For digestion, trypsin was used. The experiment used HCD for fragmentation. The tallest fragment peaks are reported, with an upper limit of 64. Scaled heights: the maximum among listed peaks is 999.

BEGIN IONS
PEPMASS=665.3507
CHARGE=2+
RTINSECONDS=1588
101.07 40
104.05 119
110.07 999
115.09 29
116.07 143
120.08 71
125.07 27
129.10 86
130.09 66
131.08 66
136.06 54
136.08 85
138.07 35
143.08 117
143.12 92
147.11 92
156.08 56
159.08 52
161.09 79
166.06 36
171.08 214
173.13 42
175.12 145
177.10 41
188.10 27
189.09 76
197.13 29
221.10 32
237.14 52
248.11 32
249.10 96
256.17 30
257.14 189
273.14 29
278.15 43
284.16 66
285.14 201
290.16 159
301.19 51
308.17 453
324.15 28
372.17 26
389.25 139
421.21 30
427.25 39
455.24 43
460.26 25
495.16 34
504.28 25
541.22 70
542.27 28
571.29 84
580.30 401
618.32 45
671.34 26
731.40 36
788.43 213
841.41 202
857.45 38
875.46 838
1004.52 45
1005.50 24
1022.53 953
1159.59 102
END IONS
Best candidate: AVHFSGLNDTIR (prob. 99%)
Mods: none | Elemental formula: C58H92N18O18 | Precursor mass error: +2.4 ppm | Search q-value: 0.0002 | Neutral mass: 1328.687 Da
Assignments:
* 110.07 = imm. H
* 120.08 = imm. F
* 143.12 = a2
* 175.12 = y1
* 237.14 = internal VH
* 257.14 = internal HF-28
* 285.14 = internal HF
* 290.16 = b3-18
* 308.17 = b3
* 372.17 = internal HFS
* 389.25 = y3
* 427.25 = a4
* 455.24 = b4
* 504.28 = y4
* 542.27 = b5
* 571.29 = y10-18(2+)
* 580.30 = y10(2+)
* 618.32 = y5
* 731.40 = y6
* 788.43 = y7
* 857.45 = y8-18
* 875.46 = y8
* 1004.52 = y9-18
* 1005.50 = y9-17
* 1022.53 = y9
* 1159.59 = y10